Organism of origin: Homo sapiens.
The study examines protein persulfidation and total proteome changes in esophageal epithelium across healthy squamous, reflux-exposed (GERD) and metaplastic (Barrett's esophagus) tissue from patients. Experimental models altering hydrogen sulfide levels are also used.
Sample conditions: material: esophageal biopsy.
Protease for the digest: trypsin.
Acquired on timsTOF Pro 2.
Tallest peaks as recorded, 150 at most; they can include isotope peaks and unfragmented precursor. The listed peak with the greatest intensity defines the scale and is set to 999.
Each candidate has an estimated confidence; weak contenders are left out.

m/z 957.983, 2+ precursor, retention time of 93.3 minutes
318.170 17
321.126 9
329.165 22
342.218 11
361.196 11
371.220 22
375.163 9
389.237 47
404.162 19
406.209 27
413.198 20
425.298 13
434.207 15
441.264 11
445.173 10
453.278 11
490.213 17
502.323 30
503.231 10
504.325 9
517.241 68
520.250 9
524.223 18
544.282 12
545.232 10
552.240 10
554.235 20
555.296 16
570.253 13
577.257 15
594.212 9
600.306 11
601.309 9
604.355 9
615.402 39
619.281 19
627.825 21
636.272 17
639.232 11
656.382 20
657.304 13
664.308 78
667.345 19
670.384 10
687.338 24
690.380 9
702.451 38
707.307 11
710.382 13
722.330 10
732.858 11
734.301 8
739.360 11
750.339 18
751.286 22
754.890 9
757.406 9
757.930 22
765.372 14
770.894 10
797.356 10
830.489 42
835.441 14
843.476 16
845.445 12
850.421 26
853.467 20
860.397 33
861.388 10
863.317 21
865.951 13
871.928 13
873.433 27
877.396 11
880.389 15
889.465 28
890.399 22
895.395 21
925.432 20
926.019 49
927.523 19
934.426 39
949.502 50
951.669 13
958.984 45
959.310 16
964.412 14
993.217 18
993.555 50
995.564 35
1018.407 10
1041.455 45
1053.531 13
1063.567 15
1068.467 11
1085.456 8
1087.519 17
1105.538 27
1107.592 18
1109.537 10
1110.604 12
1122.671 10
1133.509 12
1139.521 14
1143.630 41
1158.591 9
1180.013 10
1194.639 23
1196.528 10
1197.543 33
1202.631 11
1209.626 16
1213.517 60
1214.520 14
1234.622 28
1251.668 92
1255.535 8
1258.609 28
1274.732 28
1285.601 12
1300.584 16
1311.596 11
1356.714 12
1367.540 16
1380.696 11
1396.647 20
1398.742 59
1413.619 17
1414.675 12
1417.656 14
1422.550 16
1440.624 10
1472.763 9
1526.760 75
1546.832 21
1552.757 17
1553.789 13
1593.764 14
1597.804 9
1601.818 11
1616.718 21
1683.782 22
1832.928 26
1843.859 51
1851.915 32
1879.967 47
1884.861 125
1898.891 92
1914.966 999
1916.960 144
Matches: {"IGM(+15.99)AQFGSNYQSIIELK": "99%"}
Calculated monoisotopic mass: 1913.9557 Da | Matched intensity: 20% | Protein: Collagen alpha-5(VI) chain (COL6A5, A8TX70) | Residues: 1044-1060 | Taxon: Homo sapiens
Peak annotations: 389.237 (y_3), 502.323 (y_4), 615.402 (y_5), 702.451 (y_6), 830.489 (y_7), 993.555 (y_8), 1107.592 (y_9), 1194.639 (y_10), 1251.668 (y_11), 1398.742 (y_12), 517.241 (b_5), 664.308 (b_6), 1085.456 (b_10), 1213.517 (b_11), 1300.584 (b_12), 1413.619 (b_13), 1526.760 (b_14), 371.220 (y_3-H2O), 1234.622 (y_11-NH3), 1380.696 (y_12-H2O), 754.890 (y_13-H2O^2), 600.306 (b_6-CH4SO), 1396.647 (b_13-NH3), 601.309 (b_6-CH4SO isotope), 1214.520 (b_11 isotope)